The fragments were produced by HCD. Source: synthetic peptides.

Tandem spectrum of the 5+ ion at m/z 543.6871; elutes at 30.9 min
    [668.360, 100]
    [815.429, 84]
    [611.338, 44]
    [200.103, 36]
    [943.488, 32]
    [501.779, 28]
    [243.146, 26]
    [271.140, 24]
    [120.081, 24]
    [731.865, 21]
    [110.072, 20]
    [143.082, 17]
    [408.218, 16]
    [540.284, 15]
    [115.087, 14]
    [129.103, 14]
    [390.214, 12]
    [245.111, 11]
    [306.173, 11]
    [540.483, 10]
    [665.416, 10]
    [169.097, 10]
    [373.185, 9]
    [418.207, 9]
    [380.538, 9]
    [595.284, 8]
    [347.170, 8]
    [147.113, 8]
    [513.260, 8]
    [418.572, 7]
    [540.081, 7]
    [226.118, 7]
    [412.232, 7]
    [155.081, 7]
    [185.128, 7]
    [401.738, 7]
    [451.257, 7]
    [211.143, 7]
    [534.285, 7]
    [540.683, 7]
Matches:
1. RQPGLLHLQSC(+57.02)GDLHTFTPAGRPR (0.90)
Mods: carbamidomethylation on C11 | Elemental formula: C117H188N40O33S | Theoretical neutral mass: 2713.3983 Da | Share of listed intensity explained: 24% | Measured neutral mass: 2713.399 Da | Order taken from the database: R1-L6, L8-D13, F17-R24
Marked peaks: 110.072 imm. H, 120.081 imm. F, 226.118 int. PAG, 380.538 y10+++, 401.738 b7++, 451.257 y8++, 501.779 y9++, 540.081 p-H2O^5, 540.284 p-NH3^5, 540.483 p-NH3^5 13C, 540.683 p-NH3^5 13C2, 665.416 b6, 731.865 b13++